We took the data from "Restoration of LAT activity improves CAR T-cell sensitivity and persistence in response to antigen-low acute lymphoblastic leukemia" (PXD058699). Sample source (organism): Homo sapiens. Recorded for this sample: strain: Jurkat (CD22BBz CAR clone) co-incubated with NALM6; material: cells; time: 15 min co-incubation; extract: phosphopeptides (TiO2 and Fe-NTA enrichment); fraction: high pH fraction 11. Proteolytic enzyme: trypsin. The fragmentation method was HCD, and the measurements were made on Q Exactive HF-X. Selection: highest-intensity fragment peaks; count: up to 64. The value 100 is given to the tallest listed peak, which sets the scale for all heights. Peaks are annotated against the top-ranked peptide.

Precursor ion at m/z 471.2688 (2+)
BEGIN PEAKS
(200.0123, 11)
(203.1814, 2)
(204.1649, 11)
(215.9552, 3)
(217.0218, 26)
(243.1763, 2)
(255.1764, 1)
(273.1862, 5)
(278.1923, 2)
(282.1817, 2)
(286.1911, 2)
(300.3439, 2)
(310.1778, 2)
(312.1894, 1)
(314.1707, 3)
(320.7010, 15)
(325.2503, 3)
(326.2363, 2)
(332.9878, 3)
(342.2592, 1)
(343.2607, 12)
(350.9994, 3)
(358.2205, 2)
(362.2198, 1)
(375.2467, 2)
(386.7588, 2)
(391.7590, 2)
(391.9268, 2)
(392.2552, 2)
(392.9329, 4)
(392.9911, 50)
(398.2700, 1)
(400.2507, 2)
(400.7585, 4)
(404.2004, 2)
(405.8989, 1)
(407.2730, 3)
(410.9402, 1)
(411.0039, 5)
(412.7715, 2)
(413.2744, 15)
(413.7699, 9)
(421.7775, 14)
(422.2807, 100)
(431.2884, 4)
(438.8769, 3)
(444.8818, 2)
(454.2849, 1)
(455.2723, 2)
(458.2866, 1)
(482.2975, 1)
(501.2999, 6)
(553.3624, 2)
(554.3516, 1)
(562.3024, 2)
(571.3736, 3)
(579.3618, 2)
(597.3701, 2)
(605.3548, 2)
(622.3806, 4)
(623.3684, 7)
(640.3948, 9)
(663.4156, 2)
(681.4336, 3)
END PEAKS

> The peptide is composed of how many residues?
Residue count: 7.

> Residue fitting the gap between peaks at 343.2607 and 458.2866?
Here the gap is 115.0259, a match for aspartate (D) with its residue mass of 115.0269.

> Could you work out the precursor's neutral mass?
The neutral mass is 940.523 Da, from (m/z − 1.00728) × 2.

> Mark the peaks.
m/z 343.2607: y2
m/z 458.2866: y3
m/z 571.3736: y4
m/z 286.1911: y4++
m/z 204.1649: b2
m/z 325.2503: y2-H2O
m/z 326.2363: y2-NH3
m/z 553.3624: y4-H2O
m/z 554.3516: y4-NH3
m/z 640.3948: y5-H3PO4
m/z 320.7010: y5-H3PO4++
m/z 386.7588: y6-H3PO4++
m/z 273.1862: b3-H3PO4
m/z 501.2999: b5-H3PO4
m/z 663.4156: b6-H3PO4
m/z 422.2807: p-H3PO4++

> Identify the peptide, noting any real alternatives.
* AK[Label:2H(4)]S[Phospho]LDR[Label:13C(6)]R[Label:13C(6)] | very strong, 99%

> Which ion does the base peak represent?
m/z 422.2807 = p-H3PO4++; the whole peptide after loss of phosphoric acid.

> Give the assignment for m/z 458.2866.
m/z 458.2866 is assigned as y3, that is, the last 3 residues (DRR), charge 1+.

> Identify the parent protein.
Myosin phosphatase Rho-interacting protein (MPRIP, Q6WCQ1), residues 370 to 376.